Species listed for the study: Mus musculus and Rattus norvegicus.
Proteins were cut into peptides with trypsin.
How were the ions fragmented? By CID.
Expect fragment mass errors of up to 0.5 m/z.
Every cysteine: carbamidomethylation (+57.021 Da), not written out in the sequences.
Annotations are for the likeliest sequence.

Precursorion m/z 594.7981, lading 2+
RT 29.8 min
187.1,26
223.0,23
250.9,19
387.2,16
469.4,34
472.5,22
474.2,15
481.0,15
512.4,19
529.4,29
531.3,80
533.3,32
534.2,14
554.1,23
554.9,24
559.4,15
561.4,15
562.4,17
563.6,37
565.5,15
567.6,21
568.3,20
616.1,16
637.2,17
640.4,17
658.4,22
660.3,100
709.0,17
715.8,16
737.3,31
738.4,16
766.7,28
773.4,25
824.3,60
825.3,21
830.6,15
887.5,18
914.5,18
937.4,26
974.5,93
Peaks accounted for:
y5 474.2
y6 +G 531.3
y7 +E 660.3
b3 +WRE 472.5
b4 +G 529.4
b5 +E 658.4
b4-NH3 512.4
b5-H2O 640.4
Assignment: WREGEGGKGGR [0.90]
Modified residues: none
Bonds covered: 4 of 10
Precursor neutral mass: 1187.582 Da
Order not shown by the fragments: W1-E3, G7-R11